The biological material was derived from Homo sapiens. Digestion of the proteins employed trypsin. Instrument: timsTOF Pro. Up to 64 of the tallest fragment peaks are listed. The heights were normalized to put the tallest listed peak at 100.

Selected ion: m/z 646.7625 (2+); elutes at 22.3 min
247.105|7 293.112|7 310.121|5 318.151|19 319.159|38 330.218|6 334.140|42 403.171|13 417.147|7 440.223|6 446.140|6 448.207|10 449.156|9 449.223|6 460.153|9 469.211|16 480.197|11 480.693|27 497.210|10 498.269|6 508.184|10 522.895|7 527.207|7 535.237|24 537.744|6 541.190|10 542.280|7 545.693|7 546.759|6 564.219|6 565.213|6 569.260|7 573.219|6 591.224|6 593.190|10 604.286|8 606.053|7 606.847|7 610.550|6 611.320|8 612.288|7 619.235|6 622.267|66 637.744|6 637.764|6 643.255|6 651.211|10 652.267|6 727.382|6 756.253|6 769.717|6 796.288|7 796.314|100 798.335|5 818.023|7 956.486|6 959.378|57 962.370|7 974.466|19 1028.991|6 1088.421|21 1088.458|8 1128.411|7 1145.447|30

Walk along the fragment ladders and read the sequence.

The precursor's neutral mass is 1291.510 Da, given m/z 646.7625 and charge 2+.

Stepping through the y ions from the C-terminus, beginning from water plus a proton (19.018):
y? 319.159: +300.141 = a gap that may be H + Y, or N + W (this step gives no order)
y? 448.207: +129.048 = E
y? 535.237: +87.030 = S
y? 622.267: +87.030 = S
y? 796.314: +174.047 = C(+71.04)
y? 959.378: +163.064 = Y
y? 1088.421: +129.043 = E
y? 1145.447: +57.026 = G
Intact peptide (MH+) less the final y ion: 147.07 = F

b ladder as read from the N-terminus, with a proton (1.007) as the base:
b? 334.140: +333.133 = a gap that may be F + W, or M(+15.99) + W (this step gives no order)
b? 497.210: +163.070 = Y

Together the steps give FGEYC[Propionamide]SSE{300.141}, with each open stretch written as its mass.

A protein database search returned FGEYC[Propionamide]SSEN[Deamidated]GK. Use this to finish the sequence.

300.141 = N[Deamidated]GK (calculated 300.143)
Total: 1291.503 Da calculated, 1291.510 Da from the precursor.

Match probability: 95%
Annotation: {"293.112": "internal EY", "319.159": "y3", "334.140": "b3", "448.207": "y4", "469.211": "a4", "480.197": "y8²⁺", "497.210": "b4", "535.237": "y5", "564.219": "y10-H2O²⁺", "573.219": "y10²⁺", "622.267": "y6", "637.744": "prec-H2O²⁺", "796.314": "y7", "959.378": "y8", "1088.421": "y9", "1128.411": "b10-H2O", "1145.447": "y10"}